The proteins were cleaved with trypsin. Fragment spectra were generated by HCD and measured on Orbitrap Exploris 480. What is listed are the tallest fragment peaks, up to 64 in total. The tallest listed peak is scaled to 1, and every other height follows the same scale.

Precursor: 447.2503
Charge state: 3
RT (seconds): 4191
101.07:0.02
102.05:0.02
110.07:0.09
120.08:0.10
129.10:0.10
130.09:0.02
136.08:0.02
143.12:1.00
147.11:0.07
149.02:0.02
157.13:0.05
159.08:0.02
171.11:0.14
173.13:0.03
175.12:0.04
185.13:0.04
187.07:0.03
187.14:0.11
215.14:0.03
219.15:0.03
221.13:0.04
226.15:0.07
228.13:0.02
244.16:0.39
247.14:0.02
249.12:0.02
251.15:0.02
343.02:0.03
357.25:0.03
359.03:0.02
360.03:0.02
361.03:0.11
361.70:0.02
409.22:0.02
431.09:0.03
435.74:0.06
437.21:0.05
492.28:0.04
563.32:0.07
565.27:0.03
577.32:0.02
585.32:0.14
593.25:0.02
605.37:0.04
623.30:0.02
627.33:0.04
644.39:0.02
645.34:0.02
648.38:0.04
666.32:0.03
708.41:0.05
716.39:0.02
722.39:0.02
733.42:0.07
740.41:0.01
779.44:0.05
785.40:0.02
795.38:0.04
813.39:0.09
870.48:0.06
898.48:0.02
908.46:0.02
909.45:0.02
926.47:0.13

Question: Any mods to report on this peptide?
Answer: No modifications to list.

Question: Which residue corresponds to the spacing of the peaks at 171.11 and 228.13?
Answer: The difference is 57.02, which corresponds to glycine (G), residue mass 57.02.

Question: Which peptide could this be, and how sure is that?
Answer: GIGEIHQTFLPK (99%)

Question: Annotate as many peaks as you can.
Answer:
101.07 imm(Q)
102.05 imm(E)
110.07 imm(H)
120.08 imm(F)
129.10 y1-H2O
130.09 y1-NH3
143.12 a2
147.11 y1
159.08 internal GE-CO
171.11 b2
187.07 internal GE
221.13 internal TF-CO
226.15 y2-H2O
228.13 b3
244.16 y2
249.12 internal TF
251.15 internal IH
357.25 y3
435.74 y7^2+
437.21 internal GEIH
492.28 y8^2+
585.32 y10^2+
605.37 y5
716.39 y6-NH3
733.42 y6
870.48 y7

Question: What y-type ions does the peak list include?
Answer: y1, y2, y3, y5, y6, y7, y8 and y10.

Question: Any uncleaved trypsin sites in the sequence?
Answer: There are none.

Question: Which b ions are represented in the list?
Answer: b2 and b3.